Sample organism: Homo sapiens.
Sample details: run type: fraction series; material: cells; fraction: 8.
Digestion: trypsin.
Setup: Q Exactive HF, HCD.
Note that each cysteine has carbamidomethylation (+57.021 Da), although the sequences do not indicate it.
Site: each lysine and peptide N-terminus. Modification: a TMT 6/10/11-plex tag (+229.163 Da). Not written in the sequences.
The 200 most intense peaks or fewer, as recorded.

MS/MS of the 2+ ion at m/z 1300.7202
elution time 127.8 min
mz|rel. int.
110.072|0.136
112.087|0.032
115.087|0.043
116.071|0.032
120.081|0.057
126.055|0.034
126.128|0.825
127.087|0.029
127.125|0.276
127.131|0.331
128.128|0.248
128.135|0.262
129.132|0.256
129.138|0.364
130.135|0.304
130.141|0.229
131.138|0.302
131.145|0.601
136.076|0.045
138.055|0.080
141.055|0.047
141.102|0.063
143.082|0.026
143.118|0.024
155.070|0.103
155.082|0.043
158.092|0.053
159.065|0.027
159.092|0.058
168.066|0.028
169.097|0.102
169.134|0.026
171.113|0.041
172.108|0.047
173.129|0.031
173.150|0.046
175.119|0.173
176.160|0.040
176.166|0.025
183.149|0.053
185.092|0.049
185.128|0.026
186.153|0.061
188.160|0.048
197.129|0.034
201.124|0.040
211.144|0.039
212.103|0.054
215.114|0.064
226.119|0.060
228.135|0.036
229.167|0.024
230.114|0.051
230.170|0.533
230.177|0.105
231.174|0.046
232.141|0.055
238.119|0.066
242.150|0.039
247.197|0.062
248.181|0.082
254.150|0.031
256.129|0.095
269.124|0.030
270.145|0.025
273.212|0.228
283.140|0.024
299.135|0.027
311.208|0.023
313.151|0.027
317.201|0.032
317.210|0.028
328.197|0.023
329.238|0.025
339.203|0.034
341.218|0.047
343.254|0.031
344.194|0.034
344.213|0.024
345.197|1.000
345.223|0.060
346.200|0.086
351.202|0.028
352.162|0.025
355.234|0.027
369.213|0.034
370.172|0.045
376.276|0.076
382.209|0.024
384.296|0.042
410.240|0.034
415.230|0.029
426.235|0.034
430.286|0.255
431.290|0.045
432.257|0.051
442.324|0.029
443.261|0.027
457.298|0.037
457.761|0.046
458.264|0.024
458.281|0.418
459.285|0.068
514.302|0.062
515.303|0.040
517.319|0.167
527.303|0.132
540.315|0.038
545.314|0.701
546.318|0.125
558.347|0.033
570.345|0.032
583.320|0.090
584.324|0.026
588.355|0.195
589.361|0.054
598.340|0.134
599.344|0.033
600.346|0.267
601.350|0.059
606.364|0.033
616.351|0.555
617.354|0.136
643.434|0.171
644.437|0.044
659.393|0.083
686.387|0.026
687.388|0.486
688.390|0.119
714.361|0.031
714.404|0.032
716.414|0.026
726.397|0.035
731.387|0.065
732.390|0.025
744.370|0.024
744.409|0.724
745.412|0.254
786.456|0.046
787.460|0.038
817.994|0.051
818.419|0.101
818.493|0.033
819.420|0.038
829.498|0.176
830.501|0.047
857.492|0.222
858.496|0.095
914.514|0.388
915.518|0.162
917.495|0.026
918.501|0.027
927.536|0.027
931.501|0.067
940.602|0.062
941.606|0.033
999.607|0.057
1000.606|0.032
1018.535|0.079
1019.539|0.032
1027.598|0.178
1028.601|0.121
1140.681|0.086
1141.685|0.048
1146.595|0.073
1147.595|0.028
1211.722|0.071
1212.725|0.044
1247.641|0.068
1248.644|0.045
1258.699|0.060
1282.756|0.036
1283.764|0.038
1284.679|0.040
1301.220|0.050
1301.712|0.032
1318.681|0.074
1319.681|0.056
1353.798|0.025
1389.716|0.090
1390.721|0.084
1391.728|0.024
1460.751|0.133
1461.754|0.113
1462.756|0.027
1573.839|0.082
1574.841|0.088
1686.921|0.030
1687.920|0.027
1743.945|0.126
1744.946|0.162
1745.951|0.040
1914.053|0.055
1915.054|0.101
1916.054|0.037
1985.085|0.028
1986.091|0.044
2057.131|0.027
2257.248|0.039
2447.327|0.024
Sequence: DLSAAGIGLLAAATQSLSMPASLGR, 99%
Mods: only the fixed ones
Chemical formula: C109[13C]4H195N30[15N]O36S
Theoretical neutral mass: 2599.4206 Da
Precursor mass error: +2.0 ppm
Share of listed intensity explained: 81%
Bond coverage: 23 of 24
Protein: Matrin-3 (MATR3, P43243)
Location: 20-44
Neutral mass: 2599.426 Da
Stretches of unproven order: P20-A21
Peak identities:
112.087: R-NH3 immonium
115.087: internal AA-CO
126.128: tag reporter
127.125: tag reporter
127.131: tag reporter
128.128: tag reporter
128.135: tag reporter
129.132: tag reporter
129.138: tag reporter
130.135: tag reporter
130.141: tag reporter
131.138: tag reporter
131.145: tag reporter
141.102: internal PA-CO
143.082: internal AA
143.118: internal GI-CO
158.092: y1-NH3
169.097: internal PA
171.113: internal GI
173.129: internal LS-CO
175.119: y1
185.128: internal LA
201.124: internal LS
212.103: internal TQ-H2O
215.114: y2-NH3
228.135: internal GIG
230.114: internal TQ
230.170: tag ion
231.174: tag ion M+1
232.141: y2
238.119: internal PAS-H2O
242.150: internal AGI
256.129: internal PAS
317.201: a1
328.197: y3-NH3
341.218: internal GIGL
345.197: b1
345.223: y3
346.200: b1 M+1
355.234: internal GLLA
369.213: internal PASL
415.230: y4-NH3
426.235: internal PASLG
430.286: a2
431.290: a2 M+1
432.257: y4
458.281: b2
459.285: b2 M+1
517.319: a3
527.303: b3-H2O
545.314: b3
546.318: b3 M+1
583.320: y6-NH3
584.324: y6-NH3 M+1
588.355: a4
589.361: a4 M+1
598.340: b4-H2O
599.344: b4-H2O M+1
600.346: y6
601.350: y6 M+1
616.351: b4
617.354: b4 M+1
659.393: a5
687.388: b5
688.390: b5 M+1
714.361: y7-NH3
716.414: a6
726.397: b6-H2O
731.387: y7
732.390: y7 M+1
744.409: b6
745.412: b6 M+1
818.419: y8
819.420: y8 M+1
829.498: a7
830.501: a7 M+1
857.492: b7
858.496: b7 M+1
914.514: b8
915.518: b8 M+1
931.501: y9
999.607: a9
1000.606: a9 M+1
1018.535: y10
1019.539: y10 M+1
1027.598: b9
1028.601: b9 M+1
1140.681: b10
1141.685: b10 M+1
1146.595: y11
1147.595: y11 M+1
1211.722: b11
1212.725: b11 M+1
1247.641: y12
1248.644: y12 M+1
1282.756: b12
1283.764: b12 M+1
1318.681: y13
1319.681: y13 M+1
1353.798: b13
1389.716: y14
1390.721: y14 M+1
1391.728: y14 M+2
1460.751: y15
1461.754: y15 M+1
1462.756: y15 M+2
1573.839: y16
1574.841: y16 M+1
1686.921: y17
1687.920: y17 M+1
1743.945: y18
1744.946: y18 M+1
1745.951: y18 M+2
1914.053: y20
1915.054: y20 M+1
1916.054: y20 M+2
1985.085: y21
1986.091: y21 M+1